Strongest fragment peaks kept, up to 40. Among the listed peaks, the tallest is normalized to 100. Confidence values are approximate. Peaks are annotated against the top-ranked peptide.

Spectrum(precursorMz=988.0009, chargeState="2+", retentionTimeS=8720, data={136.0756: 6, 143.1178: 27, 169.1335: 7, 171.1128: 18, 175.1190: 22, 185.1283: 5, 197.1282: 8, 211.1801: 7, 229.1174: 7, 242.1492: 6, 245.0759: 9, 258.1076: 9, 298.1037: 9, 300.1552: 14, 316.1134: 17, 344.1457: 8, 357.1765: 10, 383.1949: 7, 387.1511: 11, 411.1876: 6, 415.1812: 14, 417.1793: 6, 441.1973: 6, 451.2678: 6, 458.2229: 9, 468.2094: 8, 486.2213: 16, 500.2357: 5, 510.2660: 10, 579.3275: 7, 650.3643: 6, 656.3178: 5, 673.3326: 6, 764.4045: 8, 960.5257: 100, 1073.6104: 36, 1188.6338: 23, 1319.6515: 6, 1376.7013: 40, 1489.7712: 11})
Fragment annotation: y1+ +R (175.1190), y3+ +YI (451.2678), y4+ +Q (579.3275), y5+ +A (650.3643), y6+ +N (764.4045), y8+ +PV (960.5257), y9+ +I (1073.6104), y10+ +D (1188.6338), y12+ +GM (1376.7013), y13+ +L (1489.7712), b2+ +AV (171.1128), b3+ +E (300.1552), b4+ +D (415.1812), b5+ +A (486.2213), b7+ +LG (656.3178), b5-H2O+ (468.2094), a2+ (143.1178), a5+ (458.2229), internal PV-CO (169.1335), internal AL (185.1283), internal PV (197.1282), internal VE (229.1174), internal ALG (242.1492), internal ED (245.0759), internal EDA-H2O (298.1037), internal EDA (316.1134), internal VED (344.1457), internal DALG (357.1765), internal LGMD (417.1793), internal PVNAQ (510.2660), internal PVNAQY (673.3326), imm Y (136.0756)
Best match: AVEDALGMDIPVNAQYIR
Est. probability: 99%
Modifications: none
Chemical formula: C86H139N23O28S
Theoretical neutral mass: 1973.9881 Da
Precursor mass error: -0.4 ppm
Matched intensity: 89%
Species: Proteus mirabilis

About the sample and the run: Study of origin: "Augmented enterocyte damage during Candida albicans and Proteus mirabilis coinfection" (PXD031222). The study covers Candida albicans and Proteus mirabilis HI4320. Sample details: strain: HI4320; medium: KBM cell culture medium; treatment: none (unconditioned medium); time: 5 h. enzyme=trypsin. Instrument = Q Exactive HF.